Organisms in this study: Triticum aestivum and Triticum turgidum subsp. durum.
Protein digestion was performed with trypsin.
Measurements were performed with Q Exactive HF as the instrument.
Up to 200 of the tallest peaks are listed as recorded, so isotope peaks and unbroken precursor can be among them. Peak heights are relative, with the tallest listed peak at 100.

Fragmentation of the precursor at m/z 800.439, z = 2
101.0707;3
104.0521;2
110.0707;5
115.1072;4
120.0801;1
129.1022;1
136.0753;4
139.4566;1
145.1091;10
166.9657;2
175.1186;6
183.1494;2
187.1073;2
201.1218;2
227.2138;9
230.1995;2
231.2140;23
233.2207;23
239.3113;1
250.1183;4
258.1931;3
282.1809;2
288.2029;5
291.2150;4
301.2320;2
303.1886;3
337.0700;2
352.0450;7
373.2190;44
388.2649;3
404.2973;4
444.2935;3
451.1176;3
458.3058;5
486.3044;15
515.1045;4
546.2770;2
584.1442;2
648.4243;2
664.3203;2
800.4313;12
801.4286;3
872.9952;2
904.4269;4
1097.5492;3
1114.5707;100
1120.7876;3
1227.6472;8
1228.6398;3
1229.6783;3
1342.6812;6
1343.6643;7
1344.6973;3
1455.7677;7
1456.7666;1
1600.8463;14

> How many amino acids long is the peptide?
The peptide has 13 residues.

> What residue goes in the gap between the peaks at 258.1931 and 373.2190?
The gap is 115.0259, which matches aspartate (D), residue mass 115.0269.

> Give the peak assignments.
[(115.1072, "reporter ion"), (145.1091, "intact tag"), (175.1186, "y1"), (230.1995, "a1"), (258.1931, "b1"), (282.1809, "int(PIA)"), (288.2029, "y2"), (373.2190, "b2"), (458.3058, "a3"), (486.3044, "b3"), (800.4313, "parent++"), (904.4269, "y8"), (1097.5492, "y10-NH3"), (1114.5707, "y10"), (1227.6472, "y11"), (1228.6398, "y11 iso1"), (1342.6812, "y12")]

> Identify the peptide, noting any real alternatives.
{"[iTRAQ4plex]-IDIPIAASEEELR": "very high"}